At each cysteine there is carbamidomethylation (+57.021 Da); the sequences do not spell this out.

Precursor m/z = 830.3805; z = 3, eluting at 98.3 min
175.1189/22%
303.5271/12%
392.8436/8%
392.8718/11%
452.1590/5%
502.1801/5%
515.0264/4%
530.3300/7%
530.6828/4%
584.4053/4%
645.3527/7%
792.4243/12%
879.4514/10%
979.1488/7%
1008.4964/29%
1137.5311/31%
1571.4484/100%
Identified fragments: 175.1189 -> y1+ +R, 530.3300 -> y4+ +ELI, 645.3527 -> y5+ +D, 792.4243 -> y6+ +F, 879.4514 -> y7+ +S, 1008.4964 -> y8+ +E, 1137.5311 -> y9+ +E
Match: MGGMTAFNSLNDLEESFDELIR, probability 90%
Modifications: none
Chemical formula: C106H165N27O38S2
Monoisotopic mass: 2488.1250 Da
Backbone bonds with an ion: 7 of 21
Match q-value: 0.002
From protein: Acetyl-CoA carboxylase (A0A3Q0KKN1)
Protein positions: 1390-1411
Taxon: Schistosoma mansoni
Stretches of unproven order: M1-L13, E19-I21

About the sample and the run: In terms of species, the sample is from Schistosoma mansoni. Experimental condition: material: esophageal fragment; time: adult, 45 days after mouse infection. The sample was digested using trypsin.